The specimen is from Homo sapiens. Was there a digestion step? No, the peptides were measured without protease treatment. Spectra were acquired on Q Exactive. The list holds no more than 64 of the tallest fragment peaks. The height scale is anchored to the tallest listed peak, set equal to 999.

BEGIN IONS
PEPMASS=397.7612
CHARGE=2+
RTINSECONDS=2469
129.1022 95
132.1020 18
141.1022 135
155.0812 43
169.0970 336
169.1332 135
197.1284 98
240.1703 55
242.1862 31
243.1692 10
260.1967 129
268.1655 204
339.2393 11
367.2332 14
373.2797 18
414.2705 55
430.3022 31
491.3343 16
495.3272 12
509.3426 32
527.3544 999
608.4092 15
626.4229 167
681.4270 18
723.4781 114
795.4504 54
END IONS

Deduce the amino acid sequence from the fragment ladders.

A precursor at m/z 397.7612 with charge 2+ means a neutral mass of 793.508 Da.

From the C-terminus, the y series, with water plus one proton (19.018) as its origin:
y1 132.1020: +113.0842 = L/I
y2 260.1967: +128.0947 = K
y3 373.2797: +113.0830 = L/I
y4 430.3022: +57.0225 = G
y5 527.3544: +97.0522 = P
y6 626.4229: +99.0685 = V
y7 723.4781: +97.0552 = P
From the last y ion to the whole peptide (MH+): 71.04 = A

From the N-terminus, the b series, with one proton (1.007) as its origin:
b2 169.0970: +168.0897 = a gap, perhaps A + P
b3 268.1655: +99.0685 = V

The match is APVPGIKI (calculated mass 793.506 Da). Note that the steps do not separate L from I.

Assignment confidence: very strong, 99%
Peak identities:
| m/z | ion |
|---|---|
| 132.1020 | y1 |
| 141.1022 | a2 |
| 155.0812 | int PG |
| 169.0970 | b2 |
| 169.1332 | int PV-CO |
| 197.1284 | int PV |
| 240.1703 | a3 |
| 242.1862 | y2-H2O |
| 243.1692 | y2-NH3 |
| 260.1967 | y2 |
| 268.1655 | b3 |
| 367.2332 | int VPGI |
| 373.2797 | y3 |
| 430.3022 | y4 |
| 527.3544 | y5 |
| 626.4229 | y6 |
| 723.4781 | y7 |